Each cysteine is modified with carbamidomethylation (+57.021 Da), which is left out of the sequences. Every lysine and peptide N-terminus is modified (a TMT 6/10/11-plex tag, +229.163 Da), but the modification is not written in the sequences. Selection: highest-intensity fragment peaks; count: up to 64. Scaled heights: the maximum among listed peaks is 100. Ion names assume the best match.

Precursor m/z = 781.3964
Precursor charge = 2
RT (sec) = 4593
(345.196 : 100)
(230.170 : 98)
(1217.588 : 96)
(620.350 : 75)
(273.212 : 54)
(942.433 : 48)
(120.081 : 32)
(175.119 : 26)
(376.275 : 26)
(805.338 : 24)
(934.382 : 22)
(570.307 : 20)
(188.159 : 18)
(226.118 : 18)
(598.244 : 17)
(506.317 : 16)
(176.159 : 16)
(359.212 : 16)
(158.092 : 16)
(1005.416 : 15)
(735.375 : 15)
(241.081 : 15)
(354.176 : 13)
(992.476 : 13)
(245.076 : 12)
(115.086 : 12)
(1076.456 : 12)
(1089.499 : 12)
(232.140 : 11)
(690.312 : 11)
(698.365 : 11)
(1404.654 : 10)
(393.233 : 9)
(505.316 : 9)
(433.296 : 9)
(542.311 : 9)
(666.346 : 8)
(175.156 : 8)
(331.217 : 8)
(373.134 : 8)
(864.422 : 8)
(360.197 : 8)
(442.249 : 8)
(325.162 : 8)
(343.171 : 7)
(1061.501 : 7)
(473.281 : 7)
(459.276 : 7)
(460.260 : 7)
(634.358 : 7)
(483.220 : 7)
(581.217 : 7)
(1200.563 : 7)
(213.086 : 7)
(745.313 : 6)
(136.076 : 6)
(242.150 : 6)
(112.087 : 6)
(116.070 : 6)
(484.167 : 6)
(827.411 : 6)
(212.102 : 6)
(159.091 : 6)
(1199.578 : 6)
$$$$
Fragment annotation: 345.196 [b(1)], 230.170 [intact tag], 1217.588 [y(10)], 620.350 [y(5)], 942.433 [b(6)], 120.081 [immonium F], 175.119 [y(1)], 570.307 [b(3)], 226.118 [int(PQ)], 598.244 [int(PQQED)], 158.092 [y(1)-NH3], 735.375 [y(6)], 354.176 [int(PQQ)], 992.476 [y(8)], 245.076 [int(ED)], 1089.499 [b(7)], 232.140 [y(2)], 698.365 [b(4)], 542.311 [a(3)], 373.134 [int(QED)], 864.422 [y(7)], 360.197 [y(3)], 442.249 [b(2)], 343.171 [y(3)-NH3], 1061.501 [a(7)], 473.281 [y(4)], 483.220 [int(PQQE)], 1200.563 [y(10)-NH3], 745.313 [int(PQQEDF)], 242.150 [int(LQ)], 112.087 [immonium R-NH3], 827.411 [b(5)], 1199.578 [y(10)-H2O]
Assignment: DPQQEDFLQGR 0.99
Elemental formula: C64[13C]4H105N18[15N]O23
Matched intensity: 65%
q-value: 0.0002
Protein: E3 ubiquitin-protein ligase UBR4 (UBR4, Q5T4S7)
Residues: 4356-4366
Species: Homo sapiens

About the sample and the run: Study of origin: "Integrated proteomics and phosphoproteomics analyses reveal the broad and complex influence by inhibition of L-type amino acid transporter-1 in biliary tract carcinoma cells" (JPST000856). organism=Homo sapiens. Sample conditions: strain: KKU-213; material: biliary tract cancer cells; extract: whole proteome. The protein sample was treated with trypsin for digestion. Acquisition was done on Q Exactive.